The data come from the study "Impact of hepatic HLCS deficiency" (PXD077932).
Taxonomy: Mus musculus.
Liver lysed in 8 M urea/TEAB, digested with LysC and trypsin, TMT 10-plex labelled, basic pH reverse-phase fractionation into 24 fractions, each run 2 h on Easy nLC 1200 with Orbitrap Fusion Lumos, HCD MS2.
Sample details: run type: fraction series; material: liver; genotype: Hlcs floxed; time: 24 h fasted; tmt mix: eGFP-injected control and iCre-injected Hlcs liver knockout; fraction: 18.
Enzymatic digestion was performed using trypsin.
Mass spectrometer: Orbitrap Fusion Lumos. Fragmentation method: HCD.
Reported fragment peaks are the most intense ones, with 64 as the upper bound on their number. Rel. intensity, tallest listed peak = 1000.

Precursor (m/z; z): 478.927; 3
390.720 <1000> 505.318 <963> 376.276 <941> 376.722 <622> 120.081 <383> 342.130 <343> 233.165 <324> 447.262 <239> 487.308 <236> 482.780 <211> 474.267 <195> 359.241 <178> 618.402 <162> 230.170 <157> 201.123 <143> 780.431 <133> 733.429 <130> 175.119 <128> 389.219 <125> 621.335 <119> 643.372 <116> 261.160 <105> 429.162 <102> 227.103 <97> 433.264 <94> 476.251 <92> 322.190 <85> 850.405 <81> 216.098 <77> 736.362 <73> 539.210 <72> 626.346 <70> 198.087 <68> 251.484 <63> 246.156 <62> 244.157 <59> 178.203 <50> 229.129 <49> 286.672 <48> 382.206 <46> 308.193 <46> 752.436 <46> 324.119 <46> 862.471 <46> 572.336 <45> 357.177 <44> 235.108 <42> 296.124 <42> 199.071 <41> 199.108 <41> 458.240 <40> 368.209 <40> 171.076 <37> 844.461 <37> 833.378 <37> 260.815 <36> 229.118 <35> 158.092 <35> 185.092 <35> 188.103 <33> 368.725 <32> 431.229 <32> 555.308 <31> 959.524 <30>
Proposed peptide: FIQSPEDLEK[TMT6plex]
How sure: 99%
Modified residues: a TMT 6/10/11-plex tag on K10 | Calculated mass: 1433.7605 Da | Matched intensity: 53% | Measured neutral mass: 1433.759 Da | Order not shown by the fragments: F1-I2
Annotation:
390.720 <1000> [?] 505.318 <963> [y2] 376.276 <941> [y1] 376.722 <622> [?] 120.081 <383> [imm(F)] 342.130 <343> [PED internal] 233.165 <324> [a2] 447.262 <239> [?] 487.308 <236> [y2-H2O] 482.780 <211> [?] 474.267 <195> [?] 359.241 <178> [?] 618.402 <162> [y3] 230.170 <157> [whole tag] 201.123 <143> [DL-CO internal] 780.431 <133> [?] 733.429 <130> [y4] 175.119 <128> [?] 389.219 <125> [b3] 621.335 <119> [?] 643.372 <116> [?] 261.160 <105> [b2] 429.162 <102> [SPED internal] 227.103 <97> [PE internal] 433.264 <94> [?] 476.251 <92> [b4] 322.190 <85> [?] 850.405 <81> [?] 216.098 <77> [QS internal] 736.362 <73> [?] 539.210 <72> [?] 626.346 <70> [?] 198.087 <68> [QS-H2O internal] 251.484 <63> [?] 246.156 <62> [?] 244.157 <59> [y2-H2O²⁺] 178.203 <50> [?] 229.129 <49> [?] 286.672 <48> [?] 382.206 <46> [?] 308.193 <46> [?] 752.436 <46> [?] 324.119 <46> [PED-H2O internal] 862.471 <46> [y5] 572.336 <45> [?] 357.177 <44> [?] 235.108 <42> [?] 296.124 <42> [?] 199.071 <41> [?] 199.108 <41> [PE-CO internal] 458.240 <40> [b4-H2O] 368.209 <40> [?] 171.076 <37> [?] 844.461 <37> [y5-H2O] 833.378 <37> [?] 260.815 <36> [?] 229.118 <35> [DL internal] 158.092 <35> [?] 185.092 <35> [SP internal] 188.103 <33> [QS-CO internal] 368.725 <32> [?] 431.229 <32> [?] 555.308 <31> [?] 959.524 <30> [y6]